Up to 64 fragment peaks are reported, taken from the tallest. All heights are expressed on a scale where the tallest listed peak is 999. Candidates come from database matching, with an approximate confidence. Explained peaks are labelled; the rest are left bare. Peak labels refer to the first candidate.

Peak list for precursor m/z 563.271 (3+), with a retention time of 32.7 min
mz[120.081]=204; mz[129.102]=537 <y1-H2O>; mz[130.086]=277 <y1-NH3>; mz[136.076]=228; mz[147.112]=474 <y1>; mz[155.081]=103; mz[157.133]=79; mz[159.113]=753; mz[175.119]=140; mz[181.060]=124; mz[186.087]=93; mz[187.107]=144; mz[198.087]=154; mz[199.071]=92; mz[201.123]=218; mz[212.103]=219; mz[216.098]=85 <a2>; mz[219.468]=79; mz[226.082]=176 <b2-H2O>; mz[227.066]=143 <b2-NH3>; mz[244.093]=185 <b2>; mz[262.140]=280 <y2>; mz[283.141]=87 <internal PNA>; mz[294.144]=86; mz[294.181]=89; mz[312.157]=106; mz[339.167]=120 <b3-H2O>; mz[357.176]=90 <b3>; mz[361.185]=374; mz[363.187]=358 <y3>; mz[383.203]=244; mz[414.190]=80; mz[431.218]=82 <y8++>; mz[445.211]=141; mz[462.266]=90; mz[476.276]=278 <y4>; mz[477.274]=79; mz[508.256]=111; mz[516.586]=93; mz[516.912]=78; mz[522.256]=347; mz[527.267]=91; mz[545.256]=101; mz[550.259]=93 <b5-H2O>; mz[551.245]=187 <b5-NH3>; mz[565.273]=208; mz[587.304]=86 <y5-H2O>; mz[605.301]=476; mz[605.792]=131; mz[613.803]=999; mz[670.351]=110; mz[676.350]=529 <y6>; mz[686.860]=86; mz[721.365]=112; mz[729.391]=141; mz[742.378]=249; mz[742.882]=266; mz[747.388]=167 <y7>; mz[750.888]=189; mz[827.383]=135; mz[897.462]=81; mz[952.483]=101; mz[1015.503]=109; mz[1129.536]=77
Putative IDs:
1. QDLPNAM(cam)NAAEITDK, probability 70%

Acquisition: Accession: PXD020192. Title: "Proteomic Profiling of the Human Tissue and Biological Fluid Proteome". The origin of the sample is Homo sapiens. The sample: material: medulla oblongata; clinical group: normal. Proteins were proteolysed with trypsin. Instrument = Q Exactive HF; fragmentation = HCD.